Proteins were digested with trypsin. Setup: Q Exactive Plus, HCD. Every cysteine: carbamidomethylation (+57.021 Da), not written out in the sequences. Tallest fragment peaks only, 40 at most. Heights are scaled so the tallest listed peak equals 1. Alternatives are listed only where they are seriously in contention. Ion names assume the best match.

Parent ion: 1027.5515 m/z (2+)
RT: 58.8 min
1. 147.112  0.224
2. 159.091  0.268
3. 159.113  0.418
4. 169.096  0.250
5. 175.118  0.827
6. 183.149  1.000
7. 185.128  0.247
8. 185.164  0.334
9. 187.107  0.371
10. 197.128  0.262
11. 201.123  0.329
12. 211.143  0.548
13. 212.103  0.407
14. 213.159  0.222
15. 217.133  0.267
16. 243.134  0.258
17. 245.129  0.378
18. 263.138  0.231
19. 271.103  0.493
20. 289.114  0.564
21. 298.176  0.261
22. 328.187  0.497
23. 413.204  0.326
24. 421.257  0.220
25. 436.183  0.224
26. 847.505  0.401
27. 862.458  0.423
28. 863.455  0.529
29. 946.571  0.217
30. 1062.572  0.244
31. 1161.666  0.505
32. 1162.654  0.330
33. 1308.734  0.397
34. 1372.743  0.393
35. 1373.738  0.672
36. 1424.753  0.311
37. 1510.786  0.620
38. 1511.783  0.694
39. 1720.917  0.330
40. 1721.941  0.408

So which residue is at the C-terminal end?
It is arginine (R).

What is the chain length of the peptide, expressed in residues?
Residues: 18.

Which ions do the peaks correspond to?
{"y1 +R": 175.118, "y3 +FV": 421.257, "y7": 847.505, "y8 +V": 946.571, "y10 +SQ": 1161.666, "y11 +F": 1308.734, "y13 +SD": 1510.786, "y15 +PI": 1720.917, "b2 +SV": 187.107, "b2-H2O": 169.096, "a2": 159.113, "int. PIS": 298.176, "int. PISD": 413.204, "y13 M+1": 1511.783}

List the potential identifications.
SVFPISDFSQVALLEFVR (secure, 99%)

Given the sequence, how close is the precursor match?
Theoretical m/z 1027.5515; mass error 0.0 ppm.

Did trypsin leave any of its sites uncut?
None were missed.

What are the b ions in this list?
b2.

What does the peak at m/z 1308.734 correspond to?
The ion y11 gives the peak at m/z 1308.734; it corresponds to the last 11 residues (FSQVALLEFVR), charge 1+.